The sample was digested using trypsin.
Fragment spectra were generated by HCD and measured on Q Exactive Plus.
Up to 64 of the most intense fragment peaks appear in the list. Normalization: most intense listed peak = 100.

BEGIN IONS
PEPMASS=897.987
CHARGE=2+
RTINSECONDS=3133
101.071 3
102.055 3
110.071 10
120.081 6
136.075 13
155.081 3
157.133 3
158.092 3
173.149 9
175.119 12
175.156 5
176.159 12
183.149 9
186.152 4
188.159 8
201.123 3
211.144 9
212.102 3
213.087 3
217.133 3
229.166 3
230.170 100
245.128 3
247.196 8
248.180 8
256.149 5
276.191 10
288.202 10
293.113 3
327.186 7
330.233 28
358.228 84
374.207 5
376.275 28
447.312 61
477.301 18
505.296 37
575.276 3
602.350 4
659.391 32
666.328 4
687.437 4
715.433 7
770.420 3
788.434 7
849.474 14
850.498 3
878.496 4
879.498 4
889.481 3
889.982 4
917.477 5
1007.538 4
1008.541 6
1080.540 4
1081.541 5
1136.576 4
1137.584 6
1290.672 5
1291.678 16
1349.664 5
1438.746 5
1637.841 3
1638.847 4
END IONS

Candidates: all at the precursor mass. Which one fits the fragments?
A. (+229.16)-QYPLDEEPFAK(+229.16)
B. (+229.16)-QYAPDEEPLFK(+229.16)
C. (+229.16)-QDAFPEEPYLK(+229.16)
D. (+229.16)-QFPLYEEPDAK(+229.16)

Select D ((+229.16)-QFPLYEEPDAK(+229.16)).

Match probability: 99%
Matched peaks: 101.071 = imm Q; 102.055 = imm E; 120.081 = imm F; 136.075 = imm Y; 183.149 = internal-PL-28; 211.144 = internal-PL; 213.087 = internal-PD; 217.133 = internal-FP-28; 230.170 = intact tag; 245.128 = internal-FP; 293.113 = internal-YE; 330.233 = a1; 358.228 = b1; 374.207 = internal-PLY; 376.275 = y1; 447.312 = y2; 477.301 = a2; 505.296 = b2; 602.350 = b3; 659.391 = y4; 687.437 = a4; 715.433 = b4; 770.420 = y5-18; 788.434 = y5; 850.498 = a5; 878.496 = b5; 879.498 = b5 isotope; 917.477 = y6; 1007.538 = b6; 1080.540 = y7; 1081.541 = y7 isotope; 1136.576 = b7; 1290.672 = y9